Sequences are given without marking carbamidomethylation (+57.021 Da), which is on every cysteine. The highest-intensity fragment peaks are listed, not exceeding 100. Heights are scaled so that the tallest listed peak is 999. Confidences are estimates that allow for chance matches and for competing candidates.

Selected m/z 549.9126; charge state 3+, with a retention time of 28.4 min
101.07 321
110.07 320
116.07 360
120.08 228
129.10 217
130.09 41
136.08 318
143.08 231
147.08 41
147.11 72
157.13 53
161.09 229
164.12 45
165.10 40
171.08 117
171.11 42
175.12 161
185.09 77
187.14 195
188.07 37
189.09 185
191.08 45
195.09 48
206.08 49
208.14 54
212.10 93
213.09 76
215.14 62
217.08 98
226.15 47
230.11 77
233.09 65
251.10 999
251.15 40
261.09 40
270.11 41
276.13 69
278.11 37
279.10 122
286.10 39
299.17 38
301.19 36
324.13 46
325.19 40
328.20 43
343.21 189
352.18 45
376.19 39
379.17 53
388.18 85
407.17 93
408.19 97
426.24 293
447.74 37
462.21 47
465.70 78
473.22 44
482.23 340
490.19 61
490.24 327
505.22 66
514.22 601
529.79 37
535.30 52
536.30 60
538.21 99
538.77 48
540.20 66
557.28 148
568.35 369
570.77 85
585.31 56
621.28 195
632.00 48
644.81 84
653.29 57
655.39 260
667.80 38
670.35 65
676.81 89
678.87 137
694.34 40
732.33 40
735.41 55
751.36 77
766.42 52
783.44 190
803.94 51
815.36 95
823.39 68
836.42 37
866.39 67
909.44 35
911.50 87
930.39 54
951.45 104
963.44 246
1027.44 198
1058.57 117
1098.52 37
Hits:
1) DYQTLPDGHMPAM(ox)R, confident
Elemental formula: C69H106N20O23S2; Monoisotopic mass: 1646.7181 Da; Bonds covered: 8 of 13; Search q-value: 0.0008; From protein: Actin-binding LIM protein 1 (ABLIM1, O14639); Organism: Homo sapiens; Stretches of unproven order: D1-Y2, Q3-T4, G8-H9, P11-M13
Marked peaks:
a2: 251.10
b9(2+): 514.22
y4: 490.24
imm Q: 101.07
imm H: 110.07
imm Y: 136.08
y4-CH4SO: 426.24
y9-CH4SO: 963.44
b9: 1027.44
b5: 621.28
y1: 175.12
y5-CH4SO: 557.28
b2: 279.10
internal PDGHM: 538.21
y7(2+): 408.19
y7: 815.36
internal PDGH: 407.17
y12-NH3(2+): 676.81
y10(2+): 570.77
y8(2+): 465.70
y7-CH4SO: 751.36
y8-CH4SO: 866.39
b9-H2O(2+): 505.22
b4-H2O: 490.19
y8: 930.39
y10-CH4SO(2+): 538.77
y4-NH3: 473.22
internal PDG: 270.11
b2-H2O: 261.09
y6-CH4SO: 694.34
y7-CH4SO(2+): 376.19

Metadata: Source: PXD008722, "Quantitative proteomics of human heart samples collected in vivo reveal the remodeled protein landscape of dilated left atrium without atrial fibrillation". organism=Homo sapiens. Sample details: material: right atrium biopsy; clinical group: mitral valve regurgitation; fraction: 12. Protease used: trypsin. The fragmentation method was HCD, and the measurements were made on Q Exactive.